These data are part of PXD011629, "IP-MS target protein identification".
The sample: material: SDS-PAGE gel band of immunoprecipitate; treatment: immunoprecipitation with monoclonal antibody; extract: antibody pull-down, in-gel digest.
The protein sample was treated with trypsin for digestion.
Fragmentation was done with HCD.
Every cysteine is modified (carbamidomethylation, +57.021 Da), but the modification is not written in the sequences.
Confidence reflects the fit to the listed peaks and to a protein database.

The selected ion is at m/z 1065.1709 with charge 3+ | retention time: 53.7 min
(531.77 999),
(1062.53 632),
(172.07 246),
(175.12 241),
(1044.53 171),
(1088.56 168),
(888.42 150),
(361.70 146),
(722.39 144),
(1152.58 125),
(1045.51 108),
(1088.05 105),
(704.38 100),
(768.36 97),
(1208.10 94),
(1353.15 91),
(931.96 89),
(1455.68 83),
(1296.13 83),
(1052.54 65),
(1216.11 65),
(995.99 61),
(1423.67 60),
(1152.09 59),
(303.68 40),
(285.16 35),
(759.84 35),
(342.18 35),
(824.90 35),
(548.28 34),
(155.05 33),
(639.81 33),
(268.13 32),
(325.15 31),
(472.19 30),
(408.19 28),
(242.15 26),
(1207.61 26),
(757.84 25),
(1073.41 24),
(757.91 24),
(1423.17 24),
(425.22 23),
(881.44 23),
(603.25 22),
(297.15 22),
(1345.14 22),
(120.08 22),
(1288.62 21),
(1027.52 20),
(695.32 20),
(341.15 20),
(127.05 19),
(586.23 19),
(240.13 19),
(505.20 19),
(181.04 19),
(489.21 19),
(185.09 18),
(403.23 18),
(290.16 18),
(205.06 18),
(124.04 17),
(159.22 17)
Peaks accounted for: 175.12 y1 | 403.23 y3 | 722.39 y5 | 361.70 y5^2 | 1062.53 y9 | 531.77 y9^2 | 639.81 y11^2 | 768.36 y13^2 | 824.90 y14^2 | 881.44 y15^2 | 931.96 y16^2 | 995.99 y17^2 | 1052.54 y18^2 | 1088.05 y19^2 | 1152.09 y20^2 | 1216.11 y21^2 | 1296.13 y22^2 | 1353.15 y23^2 | 172.07 b2 | 285.16 b3 | 342.18 b4 | 489.21 b5 | 603.25 b6 | 704.38 y5-18 | 1044.53 y9-18 | 1045.51 y9-17 | 695.32 y12-18^2 | 759.84 y13-17^2 | 1207.61 y21-17^2 | 155.05 b2-17 | 268.13 b3-17 | 325.15 b4-17 | 425.22 b5-64 | 472.19 b5-17 | 586.23 b6-17 | 1073.41 b10-17 | 205.06 GM(ox) internal | 242.15 LQ internal | 341.15 DPGA internal | 548.28 DYRI internal | 1088.56 y19^2 M+1 | 1152.58 y20^2 M+1
Shortlist:
- GNLGM(ox)NCQQALQTLIQETDPGADYRIDR (confidence 99%)
Modifications: oxidation on M5
Monoisotopic mass: 3192.4928 Da
Precursor error: -0.6 ppm
Bonds covered: 19 of 27
Taxon: Homo sapiens
Order not fixed by the main ion series: G1-N2, Q16-E17, T18-D19, P20-D23, Y24-R25, I26-D27